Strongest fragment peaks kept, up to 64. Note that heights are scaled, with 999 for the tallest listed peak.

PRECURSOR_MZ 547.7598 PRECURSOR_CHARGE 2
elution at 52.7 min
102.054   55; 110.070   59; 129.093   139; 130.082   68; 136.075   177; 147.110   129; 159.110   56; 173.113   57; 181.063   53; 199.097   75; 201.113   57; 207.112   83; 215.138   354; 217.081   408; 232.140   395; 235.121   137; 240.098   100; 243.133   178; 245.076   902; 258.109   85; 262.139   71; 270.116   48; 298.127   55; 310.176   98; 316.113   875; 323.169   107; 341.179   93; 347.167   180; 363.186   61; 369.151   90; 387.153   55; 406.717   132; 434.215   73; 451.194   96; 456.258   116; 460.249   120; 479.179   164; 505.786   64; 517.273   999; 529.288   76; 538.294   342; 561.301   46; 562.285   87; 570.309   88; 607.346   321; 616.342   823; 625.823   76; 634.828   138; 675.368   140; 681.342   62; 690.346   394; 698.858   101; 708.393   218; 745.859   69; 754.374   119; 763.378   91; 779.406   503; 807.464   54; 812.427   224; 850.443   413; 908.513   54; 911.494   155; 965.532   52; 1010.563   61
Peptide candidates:
1) DEAYVGLN(deam)GR, 0.99
PTMs: deamidation on N8 | Formula: C46H71N13O18 | Calculated mass: 1093.5040 Da | Error: +1.0 ppm | Explained intensity: 51% | Cleavages seen: 7 of 9 | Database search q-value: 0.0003 | Residues whose order the peaks leave open: D1-E2, G9-R10
Peak labels: 102.054 is imm(E), 136.075 is imm(Y), 217.081 is a2, 232.140 is y2, 245.076 is b2, 316.113 is b3, 347.167 is y3, 460.249 is y4, 479.179 is b4, 517.273 is y5, 616.342 is y6, 779.406 is y7, 850.443 is y8

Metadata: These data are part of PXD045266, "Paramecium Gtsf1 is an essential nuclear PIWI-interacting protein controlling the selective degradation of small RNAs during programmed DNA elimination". The sample under study is from Paramecium triaurelia. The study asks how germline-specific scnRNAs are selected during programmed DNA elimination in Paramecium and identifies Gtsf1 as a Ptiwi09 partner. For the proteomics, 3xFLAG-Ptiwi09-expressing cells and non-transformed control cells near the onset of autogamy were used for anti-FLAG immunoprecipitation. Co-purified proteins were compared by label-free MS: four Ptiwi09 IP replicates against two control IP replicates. Sample conditions: strain: 51; material: whole cells; time: about 1.5 h before onset of autogamy; extract: anti-FLAG immunoprecipitation. The digest was prepared with trypsin. Data were collected on LTQ Orbitrap Elite.